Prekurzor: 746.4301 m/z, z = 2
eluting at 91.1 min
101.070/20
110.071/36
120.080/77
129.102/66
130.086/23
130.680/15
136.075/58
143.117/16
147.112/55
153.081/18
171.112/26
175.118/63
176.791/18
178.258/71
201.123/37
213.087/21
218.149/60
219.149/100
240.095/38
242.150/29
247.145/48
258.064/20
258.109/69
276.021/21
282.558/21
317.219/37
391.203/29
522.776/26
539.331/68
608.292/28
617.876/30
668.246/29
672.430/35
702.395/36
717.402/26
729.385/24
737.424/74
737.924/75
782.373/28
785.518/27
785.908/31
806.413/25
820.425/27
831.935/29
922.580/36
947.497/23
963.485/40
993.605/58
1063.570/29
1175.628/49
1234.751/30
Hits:
1. EQLQAHILELVAK - 0.99
Mods: none
Formula: C67H114N18O20
Calculated mass: 1490.8457 Da
Precursor mass error: -0.0 ppm
Cleavages seen: 8 of 12
Observed mass: 1490.846 Da
Stretches of unproven order: E1-Q2, L3-Q4, L8-L10
Peak assignments:
101.07,immonium Q
110.07,immonium H
129.10,y1-H2O+
130.09,y1-NH3+
143.12,VA-CO internal
147.11,y1+
171.11,VA internal
201.12,y2-NH3+
218.15,y2+
240.10,b2-H2O+
242.15,QL internal
258.11,b2+
317.22,y3+
522.78,b9-H2O++
617.88,y11++
672.43,y6+
737.42,p-H2O++
737.92,p-NH3++
785.52,y7+
820.43,b7+
922.58,y8+
993.61,y9+
1175.63,b10+
1234.75,y11+

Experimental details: Experimental condition: organism: Saccharomyces cerevisiae. Digestion: trypsin. Fragmentation method: HCD.